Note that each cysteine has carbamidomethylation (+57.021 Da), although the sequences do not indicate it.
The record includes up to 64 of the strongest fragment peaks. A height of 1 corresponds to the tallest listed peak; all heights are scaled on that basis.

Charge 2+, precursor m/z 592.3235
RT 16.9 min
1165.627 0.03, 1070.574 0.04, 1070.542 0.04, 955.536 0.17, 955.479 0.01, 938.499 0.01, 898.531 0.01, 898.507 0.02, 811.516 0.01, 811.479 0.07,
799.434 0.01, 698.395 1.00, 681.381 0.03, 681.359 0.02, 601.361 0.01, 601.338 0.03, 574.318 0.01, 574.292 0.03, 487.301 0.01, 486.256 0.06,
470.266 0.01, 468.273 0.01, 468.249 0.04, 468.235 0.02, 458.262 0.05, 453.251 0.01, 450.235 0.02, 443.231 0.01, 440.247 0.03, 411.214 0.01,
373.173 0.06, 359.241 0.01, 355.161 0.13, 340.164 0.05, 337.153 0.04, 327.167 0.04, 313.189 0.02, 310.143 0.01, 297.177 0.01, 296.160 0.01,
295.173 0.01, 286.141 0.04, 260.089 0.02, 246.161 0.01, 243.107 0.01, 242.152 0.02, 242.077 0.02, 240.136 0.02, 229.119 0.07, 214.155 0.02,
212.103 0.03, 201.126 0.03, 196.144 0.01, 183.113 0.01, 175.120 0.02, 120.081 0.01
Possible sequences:
1) LDGSIPNQLAR, probability 0.99
Mods: none
Theoretical neutral mass: 1182.6357 Da
Mass error: -2.7 ppm
Bond coverage: 10 of 10
Neutral mass: 1182.632 Da
Residues whose order the peaks leave open: none
Matched peaks:
1165.627 0.03 [n/a], 1070.574 0.04 [y10], 1070.542 0.04 [n/a], 955.536 0.17 [y9], 955.479 0.01 [n/a], 938.499 0.01 [b9], 898.531 0.01 [n/a], 898.507 0.02 [y8], 811.516 0.01 [n/a], 811.479 0.07 [y7],
799.434 0.01 [n/a], 698.395 1.00 [y6], 681.381 0.03 [n/a], 681.359 0.02 [n/a], 601.361 0.01 [n/a], 601.338 0.03 [y5], 574.318 0.01 [n/a], 574.292 0.03 [n/a], 487.301 0.01 [y4], 486.256 0.06 [b5],
470.266 0.01 [n/a], 468.273 0.01 [n/a], 468.249 0.04 [b5-H2O], 468.235 0.02 [n/a], 458.262 0.05 [a5], 453.251 0.01 [IPNQ internal], 450.235 0.02 [n/a], 443.231 0.01 [n/a], 440.247 0.03 [n/a], 411.214 0.01 [n/a],
373.173 0.06 [b4], 359.241 0.01 [y3], 355.161 0.13 [b4-H2O], 340.164 0.05 [PNQ internal], 337.153 0.04 [n/a], 327.167 0.04 [n/a], 313.189 0.02 [QLA internal], 310.143 0.01 [n/a], 297.177 0.01 [n/a], 296.160 0.01 [n/a],
295.173 0.01 [n/a], 286.141 0.04 [b3], 260.089 0.02 [DGS internal], 246.161 0.01 [y2], 243.107 0.01 [NQ internal], 242.152 0.02 [QL internal], 242.077 0.02 [DGS-H2O internal], 240.136 0.02 [n/a], 229.119 0.07 [b2], 214.155 0.02 [QL-CO internal],
212.103 0.03 [PN internal], 201.126 0.03 [a2], 196.144 0.01 [n/a], 183.113 0.01 [n/a], 175.120 0.02 [y1], 120.081 0.01 [n/a]

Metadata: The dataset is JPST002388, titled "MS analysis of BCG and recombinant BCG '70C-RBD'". Experimental condition: organism: Mycobacterium bovis BCG; medium: Sauton medium; extract: SDS-PAGE gel band, in-gel trypsin digest. The proteins were cleaved with trypsin. Note that the instrument was TripleTOF 5600.